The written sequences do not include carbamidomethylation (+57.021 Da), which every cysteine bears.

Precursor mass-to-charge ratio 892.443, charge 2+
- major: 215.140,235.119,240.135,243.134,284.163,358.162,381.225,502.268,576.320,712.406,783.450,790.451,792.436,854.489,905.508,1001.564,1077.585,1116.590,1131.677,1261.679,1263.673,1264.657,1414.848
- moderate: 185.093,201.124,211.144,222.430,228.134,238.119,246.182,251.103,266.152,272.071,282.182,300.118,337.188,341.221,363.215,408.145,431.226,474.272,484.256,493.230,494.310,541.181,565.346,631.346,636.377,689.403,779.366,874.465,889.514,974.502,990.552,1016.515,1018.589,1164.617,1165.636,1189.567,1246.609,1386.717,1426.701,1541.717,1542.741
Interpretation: IEDYFDFAFAALPHK
Est. probability: 90%
Mods: none | Formula: C87H118N18O23 | Monoisotopic mass: 1782.8617 Da | From protein: GB1/RHD3-type G domain-containing protein (SEY1, A0A8S8ZF01) | Order not fixed by the main ion series: I1-E2, P13-K15
Fragment assignments:
| m/z | ion |
|---|---|
| 783.450 | y7 |
| 381.225 | y3 |
| 1116.590 | y10 |
| 358.162 | b3 |
| 1263.673 | y11 |
| 215.140 | a2 |
| 1001.564 | y9 |
| 854.489 | y8 |
| 243.134 | b2 |
| 1541.717 | y13 |
| 636.377 | y6 |
| 282.182 | internal ALP |
| 494.310 | y4 |
| 1426.701 | y12 |
| 565.346 | y5 |
| 363.215 | y3-H2O |
| 1246.609 | y11-NH3 |

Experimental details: The sample was obtained from Sordaria macrospora. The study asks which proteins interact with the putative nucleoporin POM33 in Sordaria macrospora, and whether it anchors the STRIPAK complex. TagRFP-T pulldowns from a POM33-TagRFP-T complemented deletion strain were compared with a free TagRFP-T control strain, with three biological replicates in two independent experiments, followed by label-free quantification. Sample conditions: material: mycelium; medium: biomalt maize medium (BMM), liquid; time: 3 days growth; extract: anti-TagRFP-T pulldown, in-gel tryptic digest. Cleavage enzyme: trypsin. Instrument used: Q Exactive HF. Multiply charged fragments may be listed at their singly charged m/z, since the data were charge-deconvoluted.